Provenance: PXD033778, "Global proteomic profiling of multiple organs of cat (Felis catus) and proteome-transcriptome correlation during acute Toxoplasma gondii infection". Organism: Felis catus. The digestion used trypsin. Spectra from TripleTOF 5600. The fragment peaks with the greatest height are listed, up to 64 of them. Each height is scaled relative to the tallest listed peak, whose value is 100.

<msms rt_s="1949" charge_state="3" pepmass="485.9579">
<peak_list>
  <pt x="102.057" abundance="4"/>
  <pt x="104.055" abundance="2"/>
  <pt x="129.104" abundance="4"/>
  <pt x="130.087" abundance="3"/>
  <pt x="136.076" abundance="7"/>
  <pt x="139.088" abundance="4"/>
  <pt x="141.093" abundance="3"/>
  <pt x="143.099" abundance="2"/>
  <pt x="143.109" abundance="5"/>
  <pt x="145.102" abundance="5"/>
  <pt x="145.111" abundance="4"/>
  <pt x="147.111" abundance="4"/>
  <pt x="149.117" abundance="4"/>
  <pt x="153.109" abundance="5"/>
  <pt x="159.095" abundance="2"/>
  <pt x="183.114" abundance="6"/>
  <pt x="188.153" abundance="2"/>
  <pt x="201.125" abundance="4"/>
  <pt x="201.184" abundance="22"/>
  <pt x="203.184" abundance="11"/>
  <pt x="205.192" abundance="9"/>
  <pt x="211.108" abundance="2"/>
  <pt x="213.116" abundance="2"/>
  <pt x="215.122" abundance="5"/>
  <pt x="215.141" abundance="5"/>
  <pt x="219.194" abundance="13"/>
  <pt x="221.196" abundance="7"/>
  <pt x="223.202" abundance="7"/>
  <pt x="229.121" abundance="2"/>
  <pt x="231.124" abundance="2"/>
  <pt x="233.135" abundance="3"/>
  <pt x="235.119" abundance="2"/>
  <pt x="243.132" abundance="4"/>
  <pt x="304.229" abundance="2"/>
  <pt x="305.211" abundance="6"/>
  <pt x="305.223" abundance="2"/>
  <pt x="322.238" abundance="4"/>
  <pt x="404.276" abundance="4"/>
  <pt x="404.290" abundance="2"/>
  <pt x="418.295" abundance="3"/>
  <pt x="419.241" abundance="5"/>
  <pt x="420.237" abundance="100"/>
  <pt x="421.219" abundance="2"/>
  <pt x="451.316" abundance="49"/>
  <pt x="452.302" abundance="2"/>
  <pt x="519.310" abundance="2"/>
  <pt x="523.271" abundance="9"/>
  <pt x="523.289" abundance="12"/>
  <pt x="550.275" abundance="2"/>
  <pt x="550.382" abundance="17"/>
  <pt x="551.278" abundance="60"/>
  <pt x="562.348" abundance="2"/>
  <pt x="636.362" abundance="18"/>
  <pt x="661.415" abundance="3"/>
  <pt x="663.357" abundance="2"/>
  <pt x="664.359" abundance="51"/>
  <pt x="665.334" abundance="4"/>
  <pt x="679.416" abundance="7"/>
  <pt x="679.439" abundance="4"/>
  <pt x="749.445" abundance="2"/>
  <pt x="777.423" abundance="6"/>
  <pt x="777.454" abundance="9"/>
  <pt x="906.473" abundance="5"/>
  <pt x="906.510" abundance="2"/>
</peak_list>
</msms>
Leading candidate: [iTRAQ8plex]-DMLLEVK[iTRAQ8plex]
Est. probability: 99%
Modified residues: an iTRAQ 8-plex tag on the N-terminus and an iTRAQ 8-plex tag on K7
Theoretical neutral mass: 1454.8628 Da
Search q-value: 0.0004
Source protein: hexokinase (HK1, A0ABI7Y7U3)
Location: 621-627
Taxon: Felis catus
Measured neutral mass: 1454.852 Da
Ion assignments: 420.237 = b1, 551.278 = b2, 664.359 = b3, 451.316 = y1, 636.362 = a3, 550.382 = y2, 523.289 = a2, 777.454 = b4, 679.416 = y3, 305.211 = cleaved tag, 906.473 = b5, 243.132 = int LE, 661.415 = y3-H2O, 104.055 = imm(M), 749.445 = a4